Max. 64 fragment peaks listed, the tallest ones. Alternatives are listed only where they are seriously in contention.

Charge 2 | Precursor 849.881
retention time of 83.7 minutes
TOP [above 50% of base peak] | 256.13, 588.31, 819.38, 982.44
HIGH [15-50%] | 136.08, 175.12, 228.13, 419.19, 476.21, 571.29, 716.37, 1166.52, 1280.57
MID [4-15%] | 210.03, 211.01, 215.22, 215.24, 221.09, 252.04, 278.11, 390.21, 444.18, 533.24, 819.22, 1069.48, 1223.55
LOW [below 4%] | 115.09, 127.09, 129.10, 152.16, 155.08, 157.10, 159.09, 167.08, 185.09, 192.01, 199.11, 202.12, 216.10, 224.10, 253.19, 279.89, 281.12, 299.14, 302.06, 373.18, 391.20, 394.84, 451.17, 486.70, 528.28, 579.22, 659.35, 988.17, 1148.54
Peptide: [+27.9949]-GGLYGGPSYCGAPTSQR (prob. 0.40)
Explained peaks:
819.38 y8
588.31 y5
256.13 b3
982.44 y9
716.37 y7
136.08 Y immonium
1166.52 y11
228.13 a3
419.19 b4
1280.57 y13
476.21 b5
175.12 y1
571.29 y5-NH3
278.11 int(YGG)
1223.55 y12
1069.48 y10
221.09 int(YG)
533.24 b6
390.21 y3
155.08 int(GP)
185.09 int(PS)
167.08 int(PS-H2O)
391.20 a4
659.35 y6
216.10 int(SQ)
199.11 int(PT)
157.10 int(PS-CO)
373.18 y3-NH3
579.22 int(PSYCGA)
451.17 int(PSYC)
127.09 int(GP-CO)

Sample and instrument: Proteolysis was carried out with trypsin. The spectra were recorded on Q Exactive HF.